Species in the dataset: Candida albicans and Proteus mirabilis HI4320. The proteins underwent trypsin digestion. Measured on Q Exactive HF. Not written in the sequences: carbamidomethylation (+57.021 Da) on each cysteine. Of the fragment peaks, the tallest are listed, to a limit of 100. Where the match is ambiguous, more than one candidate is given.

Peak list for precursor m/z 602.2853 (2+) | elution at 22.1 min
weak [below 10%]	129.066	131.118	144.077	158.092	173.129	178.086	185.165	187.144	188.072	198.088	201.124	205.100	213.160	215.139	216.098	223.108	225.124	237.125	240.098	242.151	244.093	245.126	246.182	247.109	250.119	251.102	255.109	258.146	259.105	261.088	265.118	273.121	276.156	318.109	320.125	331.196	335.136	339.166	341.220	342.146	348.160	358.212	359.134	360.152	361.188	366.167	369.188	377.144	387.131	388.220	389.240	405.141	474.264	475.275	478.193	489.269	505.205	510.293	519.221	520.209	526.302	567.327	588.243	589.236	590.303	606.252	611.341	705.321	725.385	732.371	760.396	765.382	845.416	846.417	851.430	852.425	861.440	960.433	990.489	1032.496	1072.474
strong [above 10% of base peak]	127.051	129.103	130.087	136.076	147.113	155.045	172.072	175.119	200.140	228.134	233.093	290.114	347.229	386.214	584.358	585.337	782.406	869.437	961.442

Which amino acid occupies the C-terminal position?
That is lysine (K).

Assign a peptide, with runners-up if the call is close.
{"GNYSGNTYTVK": "99%"}

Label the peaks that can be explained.
| m/z | ion |
|---|---|
| 147.113 | y1 |
| 246.182 | y2 |
| 347.229 | y3 |
| 510.293 | y4 |
| 611.341 | y5 |
| 725.385 | y6 |
| 782.406 | y7 |
| 869.437 | y8 |
| 1032.496 | y9 |
| 172.072 | b2 |
| 335.136 | b3 |
| 129.103 | y1-18 |
| 130.087 | y1-17 |
| 765.382 | y7-17 |
| 851.430 | y8-18 |
| 155.045 | b2-17 |
| 318.109 | b3-17 |
| 405.141 | b4-17 |
| 144.077 | a2 |
| 255.109 | int(GNT-18) |
| 259.105 | int(SGN) |
| 273.121 | int(GNT) |
| 360.152 | int(SGNT) |
| 366.167 | int(TYT) |
| 136.076 | immonium Y |

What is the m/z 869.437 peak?
The peak at m/z 869.437 comes from y8, that is, the last 8 residues (SGNTYTVK), charge 1+.

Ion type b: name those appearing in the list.
b2 and b3.

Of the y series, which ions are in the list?
y1, y2, y3, y4, y5, y6, y7, y8 and y9.